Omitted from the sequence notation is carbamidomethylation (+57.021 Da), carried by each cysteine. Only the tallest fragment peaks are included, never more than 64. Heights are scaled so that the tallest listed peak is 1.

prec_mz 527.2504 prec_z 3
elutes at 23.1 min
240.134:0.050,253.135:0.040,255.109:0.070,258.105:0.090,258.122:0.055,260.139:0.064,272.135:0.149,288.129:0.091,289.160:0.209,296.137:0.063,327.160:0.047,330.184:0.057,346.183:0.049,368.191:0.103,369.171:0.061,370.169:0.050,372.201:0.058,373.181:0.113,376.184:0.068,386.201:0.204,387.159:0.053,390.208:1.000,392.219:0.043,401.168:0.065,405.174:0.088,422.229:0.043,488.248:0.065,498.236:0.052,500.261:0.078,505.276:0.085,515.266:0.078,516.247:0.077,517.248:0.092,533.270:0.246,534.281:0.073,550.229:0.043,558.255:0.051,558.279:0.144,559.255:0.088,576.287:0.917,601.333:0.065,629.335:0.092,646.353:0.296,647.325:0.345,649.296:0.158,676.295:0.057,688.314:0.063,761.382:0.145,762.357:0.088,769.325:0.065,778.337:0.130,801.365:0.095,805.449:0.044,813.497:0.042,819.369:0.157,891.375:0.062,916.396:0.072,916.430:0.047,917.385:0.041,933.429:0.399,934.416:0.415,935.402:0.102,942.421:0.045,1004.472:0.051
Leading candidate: KEQFLDGDAWTNR
ID confidence: 99%
PTMs: none
Explained intensity: 69%
Bonds covered: 9 of 12
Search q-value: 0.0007
Measured neutral mass: 1578.729 Da
Specificity: one end was not made by the enzyme
Order taken from the database: K1-Q3, N12-R13
Marked peaks: 289.160 = y2 | 390.208 = y3 | 576.287 = y4 | 647.325 = y5 | 762.357 = y6 | 819.369 = y7 | 386.201 = b3 | 533.270 = b4 | 646.353 = b5 | 761.382 = b6 | 933.429 = b8 | 1004.472 = b9 | 272.135 = y2-NH3 | 372.201 = y3-H2O | 373.181 = y3-NH3 | 558.279 = y4-H2O | 559.255 = y4-NH3 | 240.134 = b2-H2O | 368.191 = b3-H2O | 369.171 = b3-NH3 | 515.266 = b4-H2O | 516.247 = b4-NH3 | 629.335 = b5-NH3 | 801.365 = b7-NH3 | 916.396 = b8-NH3 | 505.276 = a4 | 258.122 = int. AW | 376.184 = int. FLD | 401.168 = int. LDGD | 405.174 = int. EQF

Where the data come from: Biological source: Mus musculus. Experimental condition: material: spleen macrophages; health: beta-thalassemia; genotype: Hbbth3/+ (heterozygous beta1/beta2 globin deletion). The protein sample was treated with trypsin for digestion. Run on timsTOF Pro 2.